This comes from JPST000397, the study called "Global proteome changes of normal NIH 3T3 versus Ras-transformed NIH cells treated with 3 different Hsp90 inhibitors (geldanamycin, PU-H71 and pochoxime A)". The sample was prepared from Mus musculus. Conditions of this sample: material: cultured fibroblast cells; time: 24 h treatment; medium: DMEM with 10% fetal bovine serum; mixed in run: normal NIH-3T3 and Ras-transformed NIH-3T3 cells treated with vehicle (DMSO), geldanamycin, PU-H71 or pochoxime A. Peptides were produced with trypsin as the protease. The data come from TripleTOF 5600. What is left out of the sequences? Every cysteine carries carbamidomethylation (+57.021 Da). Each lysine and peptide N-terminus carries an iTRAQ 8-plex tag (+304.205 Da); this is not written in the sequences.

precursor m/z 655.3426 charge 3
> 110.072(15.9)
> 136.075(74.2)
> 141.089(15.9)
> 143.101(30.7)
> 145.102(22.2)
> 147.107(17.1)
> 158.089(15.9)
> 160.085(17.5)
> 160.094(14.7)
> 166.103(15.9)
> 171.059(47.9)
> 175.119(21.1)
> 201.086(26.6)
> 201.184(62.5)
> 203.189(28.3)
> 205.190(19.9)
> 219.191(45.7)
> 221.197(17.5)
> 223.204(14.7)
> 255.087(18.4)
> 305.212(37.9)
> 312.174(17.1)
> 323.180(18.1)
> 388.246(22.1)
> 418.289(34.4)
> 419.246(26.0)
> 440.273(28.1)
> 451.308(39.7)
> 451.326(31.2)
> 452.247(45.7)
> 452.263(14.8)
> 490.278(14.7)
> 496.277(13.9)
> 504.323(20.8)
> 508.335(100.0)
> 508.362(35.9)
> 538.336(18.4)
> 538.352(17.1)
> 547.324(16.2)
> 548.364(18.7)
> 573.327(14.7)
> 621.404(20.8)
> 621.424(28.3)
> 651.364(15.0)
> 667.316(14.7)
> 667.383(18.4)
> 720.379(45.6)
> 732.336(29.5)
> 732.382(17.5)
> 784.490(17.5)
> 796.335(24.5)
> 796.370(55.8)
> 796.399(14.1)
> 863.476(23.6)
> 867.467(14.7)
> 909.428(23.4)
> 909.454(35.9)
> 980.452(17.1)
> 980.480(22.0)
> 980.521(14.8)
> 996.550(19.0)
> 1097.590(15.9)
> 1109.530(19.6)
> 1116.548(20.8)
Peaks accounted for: 175.119 = y1 +R | 312.174 = y2 +H | 538.352 = y4 +LL | 667.383 = y5 +E | 996.550 = y8 +ESL | 1097.590 = y9 +T | 720.379 = b4 | 867.467 = b5 +F | 573.327 = b3-H2O | 110.072 = immonium H | 305.212 = cleaved tag
ID: NATEFTESLELLHR
Match confidence: highly likely
Molecular formula: C79[13C]7H138N23[15N]O28 | Calculated monoisotopic mass: 1963.0318 Da | Precursor error: -13.1 ppm | Bond coverage: 7 of 13 | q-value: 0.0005 | Species: Mus musculus | Neutral mass: 1963.006 Da | Order taken from the database: N1-E4, E7-L9